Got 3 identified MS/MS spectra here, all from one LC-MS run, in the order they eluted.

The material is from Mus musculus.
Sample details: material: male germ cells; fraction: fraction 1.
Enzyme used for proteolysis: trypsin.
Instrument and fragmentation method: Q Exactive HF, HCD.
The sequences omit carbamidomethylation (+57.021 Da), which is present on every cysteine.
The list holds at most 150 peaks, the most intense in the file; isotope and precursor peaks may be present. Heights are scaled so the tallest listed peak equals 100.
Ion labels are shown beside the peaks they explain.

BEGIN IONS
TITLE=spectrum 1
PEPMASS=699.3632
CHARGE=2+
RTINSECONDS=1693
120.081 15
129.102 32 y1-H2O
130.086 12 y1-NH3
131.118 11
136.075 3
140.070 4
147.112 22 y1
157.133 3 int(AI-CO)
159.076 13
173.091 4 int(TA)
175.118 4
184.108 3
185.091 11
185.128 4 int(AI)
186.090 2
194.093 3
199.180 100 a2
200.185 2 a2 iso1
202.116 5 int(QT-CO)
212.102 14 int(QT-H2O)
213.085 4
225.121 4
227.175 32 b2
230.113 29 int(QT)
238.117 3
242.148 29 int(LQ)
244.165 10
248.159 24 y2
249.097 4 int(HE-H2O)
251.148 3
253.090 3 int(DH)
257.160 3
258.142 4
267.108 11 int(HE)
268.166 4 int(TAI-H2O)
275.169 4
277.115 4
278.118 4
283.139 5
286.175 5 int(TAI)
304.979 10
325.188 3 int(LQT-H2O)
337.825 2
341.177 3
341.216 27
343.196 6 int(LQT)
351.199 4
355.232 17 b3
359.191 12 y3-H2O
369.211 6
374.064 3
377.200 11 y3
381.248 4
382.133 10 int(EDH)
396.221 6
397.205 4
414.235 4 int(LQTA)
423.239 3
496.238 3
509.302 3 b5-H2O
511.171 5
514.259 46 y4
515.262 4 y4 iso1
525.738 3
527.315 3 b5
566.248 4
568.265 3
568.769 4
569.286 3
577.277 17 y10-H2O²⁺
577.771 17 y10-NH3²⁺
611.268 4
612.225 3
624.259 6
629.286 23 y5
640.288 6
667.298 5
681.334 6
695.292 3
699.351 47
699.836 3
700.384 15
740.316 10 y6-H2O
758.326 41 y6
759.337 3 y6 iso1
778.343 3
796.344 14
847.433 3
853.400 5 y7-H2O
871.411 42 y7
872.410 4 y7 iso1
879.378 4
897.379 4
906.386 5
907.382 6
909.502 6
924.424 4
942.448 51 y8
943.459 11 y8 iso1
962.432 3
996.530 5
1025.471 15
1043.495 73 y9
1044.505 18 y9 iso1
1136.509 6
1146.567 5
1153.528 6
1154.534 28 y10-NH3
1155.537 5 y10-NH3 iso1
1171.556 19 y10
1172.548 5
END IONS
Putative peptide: ILQTAIEDHETK
Estimated confidence: 99%
Could also be: n/a
Elemental formula: C60H100N16O22 | Explained intensity: 67% | Bond coverage: 10 of 11

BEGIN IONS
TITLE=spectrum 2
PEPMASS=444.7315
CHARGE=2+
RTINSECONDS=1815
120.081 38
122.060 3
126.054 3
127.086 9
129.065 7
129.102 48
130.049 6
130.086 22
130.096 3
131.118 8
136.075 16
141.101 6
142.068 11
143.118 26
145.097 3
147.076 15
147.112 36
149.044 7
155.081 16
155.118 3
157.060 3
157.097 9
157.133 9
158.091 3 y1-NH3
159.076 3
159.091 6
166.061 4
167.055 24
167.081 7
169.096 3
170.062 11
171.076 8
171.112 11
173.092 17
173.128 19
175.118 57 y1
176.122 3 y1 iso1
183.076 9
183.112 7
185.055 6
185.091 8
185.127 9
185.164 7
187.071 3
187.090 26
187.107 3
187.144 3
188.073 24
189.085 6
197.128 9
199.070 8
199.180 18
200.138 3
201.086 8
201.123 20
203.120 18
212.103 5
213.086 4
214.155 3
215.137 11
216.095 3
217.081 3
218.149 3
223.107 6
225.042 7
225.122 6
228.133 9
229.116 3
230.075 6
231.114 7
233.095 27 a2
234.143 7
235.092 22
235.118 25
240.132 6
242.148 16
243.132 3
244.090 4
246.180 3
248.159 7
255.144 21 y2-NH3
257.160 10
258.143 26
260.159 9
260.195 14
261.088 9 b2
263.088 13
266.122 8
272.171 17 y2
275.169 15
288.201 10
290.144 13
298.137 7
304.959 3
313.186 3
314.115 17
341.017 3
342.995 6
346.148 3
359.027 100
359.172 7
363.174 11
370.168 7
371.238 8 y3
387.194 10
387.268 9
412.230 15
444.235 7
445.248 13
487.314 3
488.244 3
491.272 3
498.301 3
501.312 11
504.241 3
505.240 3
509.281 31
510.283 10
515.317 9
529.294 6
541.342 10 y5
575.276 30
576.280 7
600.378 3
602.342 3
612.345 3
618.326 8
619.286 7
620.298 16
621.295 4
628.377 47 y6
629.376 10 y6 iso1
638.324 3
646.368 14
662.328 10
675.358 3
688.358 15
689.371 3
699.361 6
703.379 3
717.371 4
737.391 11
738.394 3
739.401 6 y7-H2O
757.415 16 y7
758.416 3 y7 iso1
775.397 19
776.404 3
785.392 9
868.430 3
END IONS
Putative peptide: MESGLVPR
Estimated confidence: 99%
Could also be: n/a
Elemental formula: C37H65N11O12S | Explained intensity: 15% | Bond coverage: 6 of 7

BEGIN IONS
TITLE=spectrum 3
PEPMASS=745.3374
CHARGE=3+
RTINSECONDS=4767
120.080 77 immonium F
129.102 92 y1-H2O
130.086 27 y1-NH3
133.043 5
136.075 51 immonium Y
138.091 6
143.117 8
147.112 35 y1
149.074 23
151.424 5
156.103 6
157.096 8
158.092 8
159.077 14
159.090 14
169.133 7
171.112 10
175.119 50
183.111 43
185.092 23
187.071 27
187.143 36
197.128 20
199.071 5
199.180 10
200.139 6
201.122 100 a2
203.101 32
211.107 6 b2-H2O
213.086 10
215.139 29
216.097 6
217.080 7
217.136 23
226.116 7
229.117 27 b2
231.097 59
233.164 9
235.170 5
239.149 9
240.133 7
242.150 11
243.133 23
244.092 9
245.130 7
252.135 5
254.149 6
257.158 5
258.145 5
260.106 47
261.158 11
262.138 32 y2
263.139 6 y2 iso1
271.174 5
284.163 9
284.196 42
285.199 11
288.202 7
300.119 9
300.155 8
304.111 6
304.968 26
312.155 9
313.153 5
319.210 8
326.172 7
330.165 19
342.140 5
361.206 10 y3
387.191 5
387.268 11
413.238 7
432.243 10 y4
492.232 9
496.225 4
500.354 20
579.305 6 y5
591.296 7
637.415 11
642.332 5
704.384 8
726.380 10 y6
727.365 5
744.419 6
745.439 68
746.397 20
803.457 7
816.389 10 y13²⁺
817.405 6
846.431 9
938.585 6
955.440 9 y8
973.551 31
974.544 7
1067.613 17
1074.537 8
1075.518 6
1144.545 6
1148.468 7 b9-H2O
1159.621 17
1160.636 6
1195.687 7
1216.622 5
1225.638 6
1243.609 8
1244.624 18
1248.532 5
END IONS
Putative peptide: EVMQDYRDEINDFFAVDK
Estimated confidence: 99%
Could also be: n/a
Elemental formula: C98H144N24O34S | Explained intensity: 30% | Bond coverage: 9 of 17
Probably co-isolated: TEVWGLVLVSEEK (2+), giving b2 231.097, b3 330.165, y5 591.296, y6 704.384, y9 973.551